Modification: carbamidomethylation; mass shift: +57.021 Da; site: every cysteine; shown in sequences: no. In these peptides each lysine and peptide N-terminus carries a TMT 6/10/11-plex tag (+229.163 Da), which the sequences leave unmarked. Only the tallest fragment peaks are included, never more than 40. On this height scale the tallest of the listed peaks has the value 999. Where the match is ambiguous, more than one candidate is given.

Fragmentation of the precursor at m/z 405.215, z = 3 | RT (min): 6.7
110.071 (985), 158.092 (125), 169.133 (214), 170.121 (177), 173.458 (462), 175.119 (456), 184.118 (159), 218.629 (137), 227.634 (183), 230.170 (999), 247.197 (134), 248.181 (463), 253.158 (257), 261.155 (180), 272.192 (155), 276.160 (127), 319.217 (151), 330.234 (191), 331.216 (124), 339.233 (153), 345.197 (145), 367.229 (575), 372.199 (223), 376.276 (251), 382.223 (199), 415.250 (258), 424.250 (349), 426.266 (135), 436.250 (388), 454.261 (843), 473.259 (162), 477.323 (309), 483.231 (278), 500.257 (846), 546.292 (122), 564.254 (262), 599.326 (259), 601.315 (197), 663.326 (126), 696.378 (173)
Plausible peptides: {"HSPVQM[+15.9949]NR": 0.99}
Mods: oxidation on M6 | Elemental formula: C47[13C]4H85N16[15N]O15S | Calculated mass: 1212.6236 Da | Intensity explained: 60% | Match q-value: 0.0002 | Protein's organism: Homo sapiens | Order not shown by the fragments: Q5-N7
Ions assigned:
110.071 (985) Imm-H, 158.092 (125) y1-NH3, 169.133 (214) ?, 170.121 (177) ?, 173.458 (462) ?, 175.119 (456) y1, 184.118 (159) b1^2, 218.629 (137) b2-H2O^2, 227.634 (183) b2^2, 230.170 (999) whole tag, 247.197 (134) ?, 248.181 (463) ?, 253.158 (257) ?, 261.155 (180) ?, 272.192 (155) ?, 276.160 (127) b3^2, 319.217 (151) ?, 330.234 (191) ?, 331.216 (124) ?, 339.233 (153) a1, 345.197 (145) ?, 367.229 (575) b1, 372.199 (223) y3-CH4SO, 376.276 (251) ?, 382.223 (199) ?, 415.250 (258) ?, 424.250 (349) ?, 426.266 (135) a2, 436.250 (388) b2-H2O, 454.261 (843) b2, 473.259 (162) ?, 477.323 (309) ?, 483.231 (278) ?, 500.257 (846) y4-CH4SO, 546.292 (122) ?, 564.254 (262) y4, 599.326 (259) y5-CH4SO, 601.315 (197) ?, 663.326 (126) y5, 696.378 (173) y6-CH4SO

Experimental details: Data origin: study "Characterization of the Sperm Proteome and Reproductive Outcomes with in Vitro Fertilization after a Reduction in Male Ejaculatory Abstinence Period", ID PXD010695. Sample origin: Homo sapiens. Sample details: material: sperm from semen; clinical group: normal. The enzyme used for digestion was trypsin. Note that the data were acquired on Orbitrap Fusion with HCD fragmentation.